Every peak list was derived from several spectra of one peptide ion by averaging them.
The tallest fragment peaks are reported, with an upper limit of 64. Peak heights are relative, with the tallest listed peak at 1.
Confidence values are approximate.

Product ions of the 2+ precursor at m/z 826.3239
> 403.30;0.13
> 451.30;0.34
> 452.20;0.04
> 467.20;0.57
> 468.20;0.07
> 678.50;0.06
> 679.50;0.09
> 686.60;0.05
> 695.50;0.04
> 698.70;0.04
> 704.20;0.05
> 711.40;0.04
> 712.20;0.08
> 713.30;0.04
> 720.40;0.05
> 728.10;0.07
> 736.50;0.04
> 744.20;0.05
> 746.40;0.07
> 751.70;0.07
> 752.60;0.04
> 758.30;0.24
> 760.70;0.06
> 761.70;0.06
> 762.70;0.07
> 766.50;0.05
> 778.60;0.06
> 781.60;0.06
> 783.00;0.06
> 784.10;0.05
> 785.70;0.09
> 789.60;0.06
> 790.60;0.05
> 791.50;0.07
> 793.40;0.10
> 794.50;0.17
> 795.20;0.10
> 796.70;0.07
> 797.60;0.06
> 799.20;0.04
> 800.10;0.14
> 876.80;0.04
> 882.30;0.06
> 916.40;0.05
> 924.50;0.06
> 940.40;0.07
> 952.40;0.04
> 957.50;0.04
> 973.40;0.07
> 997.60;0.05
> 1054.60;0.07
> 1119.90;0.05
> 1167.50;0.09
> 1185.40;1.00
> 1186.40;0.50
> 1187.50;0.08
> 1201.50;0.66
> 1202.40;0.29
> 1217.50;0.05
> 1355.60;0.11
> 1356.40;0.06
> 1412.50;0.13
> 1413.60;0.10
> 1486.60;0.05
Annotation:
- y4, 467.20
- y7 +GGM, 712.20
- y9 +GM[+15.9949], 916.40
- y10 +G, 973.40
- y14, 1355.60
- y15 +G, 1412.50
- b8, 679.50
- b9 +G, 736.50
- b10 +G, 793.40
- b11 +M[+15.9949], 940.40
- b12 +G, 997.60
- b13 +G, 1054.60
- b14 +M, 1185.40
- b17 +PGM[+15.9949], 1486.60
- b14-H2O, 1167.50
- y4 isotope, 468.20
- y7 isotope, 713.30
- b14 isotope, 1186.40
- y14 isotope, 1356.40
- y15 isotope, 1413.60
Peptide call: APAGPPGMGGM[+15.9949]GGMPGM[+15.9949]M[+15.9949]
Estimated probability: 75%
Lower-ranked matches: APAGPPGMGGM[+15.9949]GGM[+15.9949]PGM[+15.9949]M, 10%; APAGPPGMGGM[+15.9949]GGM[+15.9949]PGMM[+15.9949], 5%
Organism: Schizosaccharomyces pombe

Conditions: The biological material was derived from Schizosaccharomyces pombe. Fragmentation used: CID. Fragments were measured at unit resolution, so match them within 0.5 m/z.